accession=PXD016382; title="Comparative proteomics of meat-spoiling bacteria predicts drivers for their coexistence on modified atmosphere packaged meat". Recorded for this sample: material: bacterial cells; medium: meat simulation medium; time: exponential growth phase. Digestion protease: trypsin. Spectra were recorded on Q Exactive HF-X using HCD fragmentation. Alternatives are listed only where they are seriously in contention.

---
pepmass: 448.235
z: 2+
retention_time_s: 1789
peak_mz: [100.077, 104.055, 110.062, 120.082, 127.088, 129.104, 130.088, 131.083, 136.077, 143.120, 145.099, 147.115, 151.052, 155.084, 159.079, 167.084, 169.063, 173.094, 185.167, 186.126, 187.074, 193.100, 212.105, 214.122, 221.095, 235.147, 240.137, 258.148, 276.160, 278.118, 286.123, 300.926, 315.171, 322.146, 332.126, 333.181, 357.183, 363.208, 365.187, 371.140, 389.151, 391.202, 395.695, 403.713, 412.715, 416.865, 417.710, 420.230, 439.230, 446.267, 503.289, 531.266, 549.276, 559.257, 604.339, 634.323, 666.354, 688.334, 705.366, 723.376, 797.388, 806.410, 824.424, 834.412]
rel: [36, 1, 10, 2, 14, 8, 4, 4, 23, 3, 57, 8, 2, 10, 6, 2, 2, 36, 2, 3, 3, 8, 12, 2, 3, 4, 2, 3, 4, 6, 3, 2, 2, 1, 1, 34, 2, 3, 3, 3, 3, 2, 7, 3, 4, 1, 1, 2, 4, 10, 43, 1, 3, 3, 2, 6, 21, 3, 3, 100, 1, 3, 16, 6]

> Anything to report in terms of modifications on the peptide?
No, nothing to report.

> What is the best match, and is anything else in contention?
ATGYGIGEK
Confidence: almost certain, 99%

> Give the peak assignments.
129.104,y1-H2O
130.088,y1-NH3
131.083,internal-TG-CO
136.077,Y immonium
145.099,a2
147.115,y1
155.084,b2-H2O
159.079,internal-TG
169.063,internal-GE-H2O
173.094,b2
187.074,internal-GE
193.100,internal-GY-CO
212.105,b3-H2O
221.095,internal-GY
258.148,y2-H2O
276.160,y2
278.118,internal-GYG
315.171,y3-H2O
322.146,internal-TGY
333.181,y3
357.183,internal-GIGE
391.202,internal-GYGI
403.713,y8-H2O(2+)
412.715,y8(2+)
439.230,precursor-H2O(2+)
446.267,y4
503.289,y5
666.354,y6
705.366,y7-H2O
723.376,y7
806.410,y8-H2O
824.424,y8

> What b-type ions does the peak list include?
b2.